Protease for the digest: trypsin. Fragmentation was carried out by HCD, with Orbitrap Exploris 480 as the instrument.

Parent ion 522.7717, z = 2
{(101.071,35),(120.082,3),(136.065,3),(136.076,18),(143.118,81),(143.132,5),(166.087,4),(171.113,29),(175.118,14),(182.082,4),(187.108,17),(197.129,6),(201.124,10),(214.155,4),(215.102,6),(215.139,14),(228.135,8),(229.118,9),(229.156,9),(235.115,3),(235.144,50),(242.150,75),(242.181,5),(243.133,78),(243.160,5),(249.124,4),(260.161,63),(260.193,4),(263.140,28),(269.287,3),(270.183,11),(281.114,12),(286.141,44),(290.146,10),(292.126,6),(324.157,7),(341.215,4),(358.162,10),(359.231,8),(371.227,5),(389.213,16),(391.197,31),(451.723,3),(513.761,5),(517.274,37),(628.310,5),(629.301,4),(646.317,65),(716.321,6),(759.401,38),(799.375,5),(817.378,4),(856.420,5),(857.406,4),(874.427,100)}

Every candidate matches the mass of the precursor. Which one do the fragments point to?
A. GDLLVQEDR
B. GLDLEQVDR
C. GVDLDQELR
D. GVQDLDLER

B; GLDLEQVDR. Ion types: b and y; matched: 5 for A, 9 for B, 1 for C and 1 for D.

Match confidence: very strong, 99%
Annotation:
101.071	imm(Q)
143.118	a2
171.113	b2
175.118	y1
187.108	int(VD-28)
201.124	int(LD-28)
215.102	int(VD)
215.139	int(LE-28)
228.135	int(QV)
229.118	int(LD)
243.133	int(LE)
286.141	b3
290.146	y2
358.162	int(DLE)
389.213	y3
513.761	precursor-18(2+)
517.274	y4
628.310	y5-18
646.317	y5
759.401	y6
856.420	y7-18
857.406	y7-17
874.427	y7